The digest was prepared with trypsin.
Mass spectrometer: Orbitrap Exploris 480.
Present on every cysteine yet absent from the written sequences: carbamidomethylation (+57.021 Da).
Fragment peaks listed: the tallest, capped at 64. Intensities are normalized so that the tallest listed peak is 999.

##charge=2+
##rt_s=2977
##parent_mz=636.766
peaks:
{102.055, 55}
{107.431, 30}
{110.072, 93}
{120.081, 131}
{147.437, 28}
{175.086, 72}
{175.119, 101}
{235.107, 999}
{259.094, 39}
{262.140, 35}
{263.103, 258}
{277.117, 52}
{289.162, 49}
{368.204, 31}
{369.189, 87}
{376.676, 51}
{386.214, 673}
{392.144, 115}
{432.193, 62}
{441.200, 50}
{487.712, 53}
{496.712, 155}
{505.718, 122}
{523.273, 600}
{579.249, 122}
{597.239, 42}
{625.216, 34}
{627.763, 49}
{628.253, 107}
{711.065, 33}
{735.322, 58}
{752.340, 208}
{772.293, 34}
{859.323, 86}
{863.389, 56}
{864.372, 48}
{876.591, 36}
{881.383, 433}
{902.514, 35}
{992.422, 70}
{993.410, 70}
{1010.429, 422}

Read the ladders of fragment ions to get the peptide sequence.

Precursor m/z 636.766 at 2+ works out to 1271.517 Da neutral mass.

From a start of water plus a proton (19.018), the y ions read from the C-terminal end:
y1 175.119: +156.101 = R
y2 289.162: +114.043 = N
y3 386.214: +97.052 = P
y4 523.273: +137.059 = H
y6 752.340: +229.067 = a gap (could be D + N, in either order)
y7 881.383: +129.043 = E
y8 1010.429: +129.046 = E
MH+ - last y ion: 262.10 = a gap (could be D + F, or M + M, in either order)

b-ion series, N-terminus onward, starting at 1.007 (a proton):
b2 263.103: +262.096 = a gap (could be D + F, or M + M, in either order)
b3 392.144: +129.041 = E

Together the steps give (262.096 Da)EE(229.067 Da)HPNR, with each open stretch written as its mass.

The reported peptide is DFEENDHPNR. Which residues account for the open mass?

262.096: DF, 262.095 by calculation
229.067: ND, 229.070 by calculation
The peptide's calculated mass is 1271.517 Da.

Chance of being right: 0.99
Peak identities:
  175.119 y1
  289.162 y2
  386.214 y3
  523.273 y4
  752.340 y6
  376.676 y6^2+
  881.383 y7
  441.200 y7^2+
  1010.429 y8
  505.718 y8^2+
  579.249 y9^2+
  263.103 b2
  392.144 b3
  368.204 y3-H2O
  369.189 y3-NH3
  735.322 y6-NH3
  863.389 y7-H2O
  864.372 y7-NH3
  432.193 y7-H2O^2+
  992.422 y8-H2O
  993.410 y8-NH3
  496.712 y8-H2O^2+
  235.107 a2
  627.763 prec-H2O^2+
  628.253 prec-NH3^2+
  259.094 internal EE
  277.117 internal FE
  102.055 immonium E
  110.072 immonium H
  120.081 immonium F